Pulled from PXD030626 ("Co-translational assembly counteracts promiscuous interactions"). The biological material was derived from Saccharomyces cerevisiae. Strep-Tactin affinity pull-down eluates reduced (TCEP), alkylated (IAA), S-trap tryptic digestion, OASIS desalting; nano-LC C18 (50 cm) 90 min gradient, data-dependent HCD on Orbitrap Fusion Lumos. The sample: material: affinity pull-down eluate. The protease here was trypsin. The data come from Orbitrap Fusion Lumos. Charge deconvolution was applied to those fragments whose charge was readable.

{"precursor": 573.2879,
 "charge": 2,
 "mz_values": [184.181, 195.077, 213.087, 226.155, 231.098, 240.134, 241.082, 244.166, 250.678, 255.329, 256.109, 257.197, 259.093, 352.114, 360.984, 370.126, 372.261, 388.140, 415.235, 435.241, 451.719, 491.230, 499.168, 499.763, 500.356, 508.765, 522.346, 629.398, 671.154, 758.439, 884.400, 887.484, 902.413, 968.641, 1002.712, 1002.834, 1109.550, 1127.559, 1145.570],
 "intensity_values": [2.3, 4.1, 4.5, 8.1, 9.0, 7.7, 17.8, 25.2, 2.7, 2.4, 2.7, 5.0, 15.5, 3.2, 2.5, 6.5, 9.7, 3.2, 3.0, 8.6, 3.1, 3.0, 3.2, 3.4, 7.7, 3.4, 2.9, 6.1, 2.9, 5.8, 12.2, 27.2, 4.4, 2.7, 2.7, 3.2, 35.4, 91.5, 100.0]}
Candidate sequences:
  EEESIKDAPK, probable, 90%
Mods: none | Formula: C48H80N12O20 | Theoretical neutral mass: 1144.5612 Da | Protein match: Poly(A) polymerase (PAP1, P29468) | Neutral mass: 1144.561 Da | Order taken from the database: S4-A8, P9-K10
Identified fragments: 226.155 y2-H2O | 231.098 a2 | 241.082 b2-H2O | 244.166 y2 | 259.093 b2 | 370.126 b3-H2O | 388.140 b3 | 435.241 y8-H2O++ | 491.230 b9-H2O++ | 499.763 y9-H2O++ | 508.765 y9++ | 758.439 y7 | 884.400 b8-H2O | 887.484 y8 | 902.413 b8 | 1145.570 p